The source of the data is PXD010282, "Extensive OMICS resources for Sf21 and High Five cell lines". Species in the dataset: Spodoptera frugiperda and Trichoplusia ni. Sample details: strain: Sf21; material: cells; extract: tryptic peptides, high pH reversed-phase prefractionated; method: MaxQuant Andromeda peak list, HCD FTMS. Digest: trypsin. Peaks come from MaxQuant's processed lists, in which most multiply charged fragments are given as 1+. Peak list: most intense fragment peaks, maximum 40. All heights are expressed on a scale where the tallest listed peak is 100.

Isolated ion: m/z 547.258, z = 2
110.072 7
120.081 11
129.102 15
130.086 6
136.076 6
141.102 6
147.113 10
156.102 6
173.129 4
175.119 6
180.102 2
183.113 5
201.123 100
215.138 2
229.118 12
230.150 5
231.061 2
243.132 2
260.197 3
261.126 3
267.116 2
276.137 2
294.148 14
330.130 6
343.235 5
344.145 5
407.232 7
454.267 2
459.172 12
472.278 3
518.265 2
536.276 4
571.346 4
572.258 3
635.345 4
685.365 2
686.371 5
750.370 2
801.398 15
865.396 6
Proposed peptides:
- DIDDVEIM[Oxidation]K (0.99)
Mods: oxidation on M8 | Chemical formula: C45H76N10O19S | Theoretical neutral mass: 1092.5009 Da | Explained intensity: 79% | Bonds covered: 7 of 8 | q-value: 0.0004 | Residues the ladder does not order: D1-I2
Assigned peaks:
ion	m/z
y1	147.113
y2	294.148
y3	407.232
y4	536.276
y5	635.345
y6	750.370
y7	865.396
b2	229.118
b3	344.145
b4	459.172
y1-H2O	129.102
y1-NH3	130.086
y2-CH4SO	230.150
y2-H2O	276.137
y3-CH4SO	343.235
y4-CH4SO	472.278
y4-H2O	518.265
y5-CH4SO	571.346
y6-CH4SO	686.371
y7-CH4SO	801.398
a2	201.123
internal EI-CO	215.138
internal DD	231.061
internal EI	243.132
internal IM[Oxidation]	261.126
internal DDV	330.130